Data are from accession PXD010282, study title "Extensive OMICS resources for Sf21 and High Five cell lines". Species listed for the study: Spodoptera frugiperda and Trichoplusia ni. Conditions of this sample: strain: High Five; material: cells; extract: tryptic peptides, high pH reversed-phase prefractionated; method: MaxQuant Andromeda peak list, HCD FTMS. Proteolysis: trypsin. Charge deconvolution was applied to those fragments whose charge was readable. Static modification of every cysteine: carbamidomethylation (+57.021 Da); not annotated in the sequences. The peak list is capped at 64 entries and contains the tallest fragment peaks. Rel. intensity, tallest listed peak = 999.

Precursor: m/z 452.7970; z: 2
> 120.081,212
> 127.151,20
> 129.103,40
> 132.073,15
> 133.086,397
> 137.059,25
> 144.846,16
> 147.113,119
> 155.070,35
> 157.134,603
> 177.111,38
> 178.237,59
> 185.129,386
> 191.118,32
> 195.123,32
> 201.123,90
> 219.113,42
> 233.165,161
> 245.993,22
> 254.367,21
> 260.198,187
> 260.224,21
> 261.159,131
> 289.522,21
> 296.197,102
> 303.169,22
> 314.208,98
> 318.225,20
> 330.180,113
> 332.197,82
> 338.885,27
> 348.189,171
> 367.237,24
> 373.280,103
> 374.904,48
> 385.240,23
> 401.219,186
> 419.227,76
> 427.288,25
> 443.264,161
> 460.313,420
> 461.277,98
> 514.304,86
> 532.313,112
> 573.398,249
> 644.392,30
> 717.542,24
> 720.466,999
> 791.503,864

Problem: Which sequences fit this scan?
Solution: IAFISLLK - almost certain, 99%

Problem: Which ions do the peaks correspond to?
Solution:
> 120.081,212 immonium F
> 127.151,20 ?
> 129.103,40 y1-H2O
> 132.073,15 ?
> 133.086,397 ?
> 137.059,25 ?
> 144.846,16 ?
> 147.113,119 y1
> 155.070,35 ?
> 157.134,603 a2
> 177.111,38 ?
> 178.237,59 ?
> 185.129,386 b2
> 191.118,32 int. AF-CO
> 195.123,32 ?
> 201.123,90 int. IS
> 219.113,42 int. AF
> 233.165,161 int. FI-CO
> 245.993,22 ?
> 254.367,21 ?
> 260.198,187 y2
> 260.224,21 ?
> 261.159,131 int. FI
> 289.522,21 ?
> 296.197,102 int. ISL-H2O
> 303.169,22 ?
> 314.208,98 int. ISL
> 318.225,20 ?
> 330.180,113 int. FIS-H2O
> 332.197,82 b3
> 338.885,27 ?
> 348.189,171 int. FIS
> 367.237,24 ?
> 373.280,103 y3
> 374.904,48 ?
> 385.240,23 ?
> 401.219,186 ?
> 419.227,76 int. AFIS
> 427.288,25 ?
> 443.264,161 ?
> 460.313,420 y4
> 461.277,98 int. FISL
> 514.304,86 b5-H2O
> 532.313,112 b5
> 573.398,249 y5
> 644.392,30 ?
> 717.542,24 ?
> 720.466,999 y6
> 791.503,864 y7

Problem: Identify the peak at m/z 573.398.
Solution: It is y5 at m/z 573.398: the last 5 residues (ISLLK), charge 1+.

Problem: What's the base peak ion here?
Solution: The annotation at m/z 720.466 is y6, which stands for the last 6 residues (FISLLK), charge 1+.